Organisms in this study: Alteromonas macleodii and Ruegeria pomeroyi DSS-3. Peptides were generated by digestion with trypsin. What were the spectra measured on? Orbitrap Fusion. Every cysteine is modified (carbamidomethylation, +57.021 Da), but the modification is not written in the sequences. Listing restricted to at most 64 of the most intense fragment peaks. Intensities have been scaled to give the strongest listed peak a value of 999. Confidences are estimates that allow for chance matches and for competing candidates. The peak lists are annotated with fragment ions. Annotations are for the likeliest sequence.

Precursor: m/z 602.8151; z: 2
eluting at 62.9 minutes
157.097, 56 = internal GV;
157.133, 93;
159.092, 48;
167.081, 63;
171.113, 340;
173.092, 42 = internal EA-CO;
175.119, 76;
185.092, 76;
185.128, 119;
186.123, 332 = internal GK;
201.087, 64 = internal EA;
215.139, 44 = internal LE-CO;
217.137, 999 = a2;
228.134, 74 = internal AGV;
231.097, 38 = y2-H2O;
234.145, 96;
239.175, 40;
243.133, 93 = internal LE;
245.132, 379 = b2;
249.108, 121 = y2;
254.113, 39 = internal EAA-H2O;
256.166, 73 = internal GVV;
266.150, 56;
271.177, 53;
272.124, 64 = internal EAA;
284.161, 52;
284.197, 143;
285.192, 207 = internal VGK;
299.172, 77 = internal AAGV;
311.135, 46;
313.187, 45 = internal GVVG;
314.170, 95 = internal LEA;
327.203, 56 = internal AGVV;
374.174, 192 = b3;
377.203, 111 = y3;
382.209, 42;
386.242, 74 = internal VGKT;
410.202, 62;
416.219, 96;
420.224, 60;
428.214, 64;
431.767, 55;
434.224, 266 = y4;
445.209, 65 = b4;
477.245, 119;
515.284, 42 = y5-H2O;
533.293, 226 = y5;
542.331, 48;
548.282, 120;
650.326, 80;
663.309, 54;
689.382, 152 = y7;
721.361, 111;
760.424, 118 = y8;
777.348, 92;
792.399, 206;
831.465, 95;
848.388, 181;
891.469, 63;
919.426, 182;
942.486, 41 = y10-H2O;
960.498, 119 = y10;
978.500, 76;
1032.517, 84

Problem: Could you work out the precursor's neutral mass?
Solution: Applying (m/z − 1.00728) × 2 yields 1203.616 Da.

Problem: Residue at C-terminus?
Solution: Residue: glutamate (E).

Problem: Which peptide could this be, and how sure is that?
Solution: MLEAAGVVGKTE (confidence 0.99)

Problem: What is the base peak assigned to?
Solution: The signal at m/z 217.137 is annotated a2: the first 2 residues (ML), charge 1+, minus CO.